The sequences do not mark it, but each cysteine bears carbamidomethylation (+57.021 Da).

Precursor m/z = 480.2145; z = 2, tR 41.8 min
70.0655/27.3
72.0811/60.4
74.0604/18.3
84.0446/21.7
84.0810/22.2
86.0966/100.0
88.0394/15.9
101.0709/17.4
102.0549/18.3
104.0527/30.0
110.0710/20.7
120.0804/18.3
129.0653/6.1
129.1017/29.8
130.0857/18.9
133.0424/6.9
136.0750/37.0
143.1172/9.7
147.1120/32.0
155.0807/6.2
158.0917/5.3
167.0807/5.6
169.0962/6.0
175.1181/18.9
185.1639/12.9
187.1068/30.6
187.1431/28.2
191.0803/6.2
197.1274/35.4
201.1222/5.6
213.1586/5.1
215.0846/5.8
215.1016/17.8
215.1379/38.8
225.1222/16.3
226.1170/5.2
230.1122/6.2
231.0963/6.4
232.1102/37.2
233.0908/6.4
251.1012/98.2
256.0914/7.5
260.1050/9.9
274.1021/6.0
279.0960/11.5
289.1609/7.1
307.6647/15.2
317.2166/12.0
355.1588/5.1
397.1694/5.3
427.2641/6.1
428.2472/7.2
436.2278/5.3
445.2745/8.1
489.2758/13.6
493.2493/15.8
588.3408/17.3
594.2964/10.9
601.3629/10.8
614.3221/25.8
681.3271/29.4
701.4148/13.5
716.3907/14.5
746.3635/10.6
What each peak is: 251.1012 a(2), 136.0750 Imm-Y, 681.3271 y(7), 175.1181 y(1), 120.0804 Imm-F, 74.0604 Imm-T, 88.0394 a(1), 493.2493 y(5), 279.0960 b(2), 594.2964 y(6), 289.1609 y(3), 158.0917 y(1)-NH3, 436.2278 y(4)
Best match: DYSTGFGGR
Probability correct: 99%
Chemical formula: C41H58N12O15; Calculated mass: 958.4145 Da; Matched intensity: 25%; Bonds covered: 6 of 8; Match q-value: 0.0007; Protein: Cortactin (CTTN, A0A671XRS5); Species: Sparus aurata; Precursor neutral mass: 958.414 Da

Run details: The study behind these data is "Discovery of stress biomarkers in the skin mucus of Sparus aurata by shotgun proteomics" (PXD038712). Sample from Sparus aurata. The sample: material: skin mucus; treatment: hypoxia. Digest: trypsin. MS instrument: Q Exactive.